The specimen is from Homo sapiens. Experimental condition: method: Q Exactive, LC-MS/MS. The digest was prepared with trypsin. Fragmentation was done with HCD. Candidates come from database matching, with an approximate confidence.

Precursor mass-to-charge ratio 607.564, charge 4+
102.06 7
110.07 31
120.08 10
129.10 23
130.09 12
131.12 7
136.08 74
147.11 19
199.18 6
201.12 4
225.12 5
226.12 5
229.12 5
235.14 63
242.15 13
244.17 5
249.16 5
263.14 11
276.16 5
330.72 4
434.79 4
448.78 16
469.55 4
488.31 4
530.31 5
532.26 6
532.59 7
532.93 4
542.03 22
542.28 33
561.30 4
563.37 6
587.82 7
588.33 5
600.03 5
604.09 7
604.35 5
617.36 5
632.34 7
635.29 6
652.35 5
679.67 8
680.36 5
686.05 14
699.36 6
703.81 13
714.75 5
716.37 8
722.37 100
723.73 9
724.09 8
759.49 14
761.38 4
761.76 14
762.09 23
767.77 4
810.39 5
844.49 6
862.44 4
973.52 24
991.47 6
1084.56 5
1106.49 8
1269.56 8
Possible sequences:
1. YVPPRLVPVHYDETEAEREK	secure
Modified residues: none | Formula: C109H167N29O34 | Share of listed intensity explained: 60% | Species: Homo sapiens | Order taken from the database: Y1-V2, P3-V9, E17-R18
Peak annotations:
102.06 7 imm. E
110.07 31 imm. H
120.08 10 n/a
129.10 23 y(1)-H2O
130.09 12 y(1)-NH3
131.12 7 n/a
136.08 74 imm. Y
147.11 19 y(1)
199.18 6 n/a
201.12 4 n/a
225.12 5 n/a
226.12 5 n/a
229.12 5 n/a
235.14 63 a(2)
242.15 13 n/a
244.17 5 n/a
249.16 5 n/a
263.14 11 b(2)
276.16 5 y(2)
330.72 4 n/a
434.79 4 n/a
448.78 16 n/a
469.55 4 y(11)^3+
488.31 4 n/a
530.31 5 n/a
532.26 6 n/a
532.59 7 n/a
532.93 4 n/a
542.03 22 y(18)^4+
542.28 33 y(18)^4+ 13C
561.30 4 y(4)
563.37 6 internal PPRLV
587.82 7 n/a
588.33 5 n/a
600.03 5 n/a
604.09 7 n/a
604.35 5 n/a
617.36 5 n/a
632.34 7 y(5)
635.29 6 y(10)^2+
652.35 5 n/a
679.67 8 n/a
680.36 5 n/a
686.05 14 n/a
699.36 6 n/a
703.81 13 y(11)^2+
714.75 5 n/a
716.37 8 n/a
722.37 100 y(18)^3+
723.73 9 n/a
724.09 8 n/a
759.49 14 n/a
761.38 4 y(6)
761.76 14 n/a
762.09 23 n/a
767.77 4 n/a
810.39 5 n/a
844.49 6 n/a
862.44 4 y(7)
973.52 24 n/a
991.47 6 y(8)
1084.56 5 n/a
1106.49 8 y(9)
1269.56 8 y(10)